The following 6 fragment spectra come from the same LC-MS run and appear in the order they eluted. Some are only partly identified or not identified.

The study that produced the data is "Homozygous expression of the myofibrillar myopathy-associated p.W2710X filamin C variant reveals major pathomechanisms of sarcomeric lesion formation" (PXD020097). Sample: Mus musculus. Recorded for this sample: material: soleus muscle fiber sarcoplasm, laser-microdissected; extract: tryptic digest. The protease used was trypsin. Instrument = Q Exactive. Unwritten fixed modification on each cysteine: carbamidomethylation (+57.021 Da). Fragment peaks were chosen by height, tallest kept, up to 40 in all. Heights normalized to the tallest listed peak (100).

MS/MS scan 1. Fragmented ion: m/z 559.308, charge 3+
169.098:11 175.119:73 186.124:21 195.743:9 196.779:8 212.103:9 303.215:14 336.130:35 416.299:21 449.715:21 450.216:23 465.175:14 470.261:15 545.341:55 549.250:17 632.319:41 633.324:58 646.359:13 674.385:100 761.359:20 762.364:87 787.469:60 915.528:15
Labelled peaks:
* 169.098 = b2-NH3
* 175.119 = y1
* 186.124 = b2
* 303.215 = y2
* 416.299 = y3
* 545.341 = y4
* 646.359 = y10 2+
* 674.385 = y5
* 787.469 = y6
* 915.528 = y7
Top hit: GKQAFTQQIEELKR
Chance of being right: 99%
PTMs: none
Calculated mass: 1674.9053 Da
Backbone bonds with an ion: 9 of 13
Order not shown by the fragments: G1-K2, Q3-A4, F5-Q7

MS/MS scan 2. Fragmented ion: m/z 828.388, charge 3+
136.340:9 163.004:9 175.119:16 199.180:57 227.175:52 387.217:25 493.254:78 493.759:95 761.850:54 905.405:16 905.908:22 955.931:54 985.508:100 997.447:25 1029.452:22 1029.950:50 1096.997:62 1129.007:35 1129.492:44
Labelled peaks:
* 175.119 = y1
* 199.180 = a2
* 227.175 = b2
* 387.217 = y6 2+
* 493.254 = y8 2+
* 493.759 = y8 2+ iso1
* 761.850 = y12 2+
* 905.405 = y15 2+
* 905.908 = y15 2+ iso1
* 955.931 = y16 2+
* 985.508 = y8
* 997.447 = y17-CH4SO 2+
* 1029.452 = y17 2+
* 1029.950 = y17 2+ iso1
* 1096.997 = y19-CH4SO 2+
* 1129.007 = y19 2+
Top hit: ILAQM[+15.9949]TGTEYMQDPDEEALRR
Chance of being right: 90%
PTMs: oxidation on M5
Calculated mass: 2482.1468 Da
Backbone bonds with an ion: 8 of 20
Source protein: LIM domain-binding protein 3 (Ldb3, Q9JKS4)
Order not shown by the fragments: A3-Q4, G7-E9, Y10-D13, P14-D15, E16-R20

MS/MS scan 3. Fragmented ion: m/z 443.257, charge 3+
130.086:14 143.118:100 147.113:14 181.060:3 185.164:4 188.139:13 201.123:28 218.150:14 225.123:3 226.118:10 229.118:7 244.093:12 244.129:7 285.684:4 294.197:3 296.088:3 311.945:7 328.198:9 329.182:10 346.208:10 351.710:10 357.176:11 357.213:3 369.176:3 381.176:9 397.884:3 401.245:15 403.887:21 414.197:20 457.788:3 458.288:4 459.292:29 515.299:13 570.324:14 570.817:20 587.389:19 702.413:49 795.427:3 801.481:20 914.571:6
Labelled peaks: none made
Top hit: unidentified

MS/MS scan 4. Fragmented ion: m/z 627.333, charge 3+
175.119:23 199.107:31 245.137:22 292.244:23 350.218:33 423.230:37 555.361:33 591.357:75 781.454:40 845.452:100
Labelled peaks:
* 175.119 = y1
* 199.107 = internal-TP
* 350.218 = internal-IHV
* 423.230 = y7 2+
* 555.361 = y5-CH4SO
* 591.357 = b5
* 781.454 = y7-CH4SO
* 845.452 = y7
Top hit: IQIHVMPDTPEIM[+15.9949]LAR
Chance of being right: 60%

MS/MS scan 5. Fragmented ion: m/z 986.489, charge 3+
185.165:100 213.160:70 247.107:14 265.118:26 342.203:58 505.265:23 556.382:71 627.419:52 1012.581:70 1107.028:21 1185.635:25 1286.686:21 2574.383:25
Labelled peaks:
* 185.165 = a2
* 213.160 = b2
* 342.203 = b3
* 505.265 = b4
* 556.382 = y5
* 627.419 = y6
* 1012.581 = y10
Top hit: IVEYLQSYDEITAM[+15.9949]TGDGVNDAPALKK
Chance of being right: 60%

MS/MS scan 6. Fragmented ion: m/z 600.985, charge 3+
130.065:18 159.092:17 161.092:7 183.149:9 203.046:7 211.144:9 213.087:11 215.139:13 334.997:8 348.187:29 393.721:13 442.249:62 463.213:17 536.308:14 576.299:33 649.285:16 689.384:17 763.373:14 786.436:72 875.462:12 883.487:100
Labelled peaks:
* 159.092 = immonium W
* 161.092 = a2
* 183.149 = internal-PL-CO
* 211.144 = internal-PL
* 215.139 = internal-TL
* 348.187 = y4
* 393.721 = y8 2+
* 442.249 = y9 2+
* 463.213 = y5
* 536.308 = internal-PPLLD
* 576.299 = y6
* 689.384 = y7
* 786.436 = y8
* 883.487 = y9
Top hit: TSVTLTWEPPLLDGGSK
Chance of being right: 90%
PTMs: none
Calculated mass: 1799.9305 Da
Backbone bonds with an ion: 6 of 16
Source protein: Titin (Ttn, A2ASS6)
Order not shown by the fragments: T1-E8, G14-K17